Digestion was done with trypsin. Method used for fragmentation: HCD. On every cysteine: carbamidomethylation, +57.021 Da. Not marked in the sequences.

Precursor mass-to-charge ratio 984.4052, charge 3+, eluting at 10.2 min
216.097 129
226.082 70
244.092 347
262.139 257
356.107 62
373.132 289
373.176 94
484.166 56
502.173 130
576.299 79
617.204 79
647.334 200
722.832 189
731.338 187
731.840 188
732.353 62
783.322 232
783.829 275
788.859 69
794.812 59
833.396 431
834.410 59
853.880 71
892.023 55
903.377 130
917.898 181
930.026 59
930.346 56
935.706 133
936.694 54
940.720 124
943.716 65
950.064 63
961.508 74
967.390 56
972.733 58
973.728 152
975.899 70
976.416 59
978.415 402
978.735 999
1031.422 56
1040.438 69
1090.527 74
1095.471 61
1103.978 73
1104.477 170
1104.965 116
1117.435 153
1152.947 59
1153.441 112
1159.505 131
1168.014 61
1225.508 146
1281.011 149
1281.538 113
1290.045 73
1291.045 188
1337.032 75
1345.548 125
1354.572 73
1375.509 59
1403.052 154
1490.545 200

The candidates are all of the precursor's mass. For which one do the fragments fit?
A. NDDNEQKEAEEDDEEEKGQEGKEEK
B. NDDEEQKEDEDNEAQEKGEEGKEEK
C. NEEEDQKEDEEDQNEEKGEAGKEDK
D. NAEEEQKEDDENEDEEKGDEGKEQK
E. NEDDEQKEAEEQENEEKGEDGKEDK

Which one? C, NEEEDQKEDEEDQNEEKGEAGKEDK. The b and y ion matches total 1 for A, 1 for B, 25 for C, 4 for D and 7 for E.

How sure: very strong, 99%
Assignments:
  978.74 p-NH3(3+)
  833.40 y8
  978.42 p-H2O(3+)
  244.09 b2
  373.13 b3
  262.14 y2
  647.33 y6
  1490.55 b12
  722.83 y13-NH3(2+)
  731.84 y13(2+) 13C
  731.34 y13(2+)
  917.90 y16(2+)
  1104.48 y19(2+) 13C
  1403.05 b24(2+)
  1117.44 b9
  1281.01 b22(2+)
  1225.51 y21(2+)
  1159.51 y20-NH3(2+)
  903.38 y23(3+)
  502.17 b4
  216.10 a2
  1345.55 b23(2+)
  1281.54 y22-NH3(2+)
  1153.44 b19(2+) 13C
  373.18 y3-H2O
  617.20 b5
  576.30 y5
  1337.03 b23-NH3(2+)
  961.51 y9
  1090.53 y10
  1290.05 y22(2+)
  1103.98 y19(2+)
  1354.57 y23(2+)
  226.08 b2-H2O
  788.86 y14(2+)
  356.11 b3-NH3
  1095.47 y19-NH3(2+)
  1168.01 y20(2+)
  1152.95 b19(2+)
  1375.51 b11
  1031.42 y18-NH3(2+)
  484.17 b4-H2O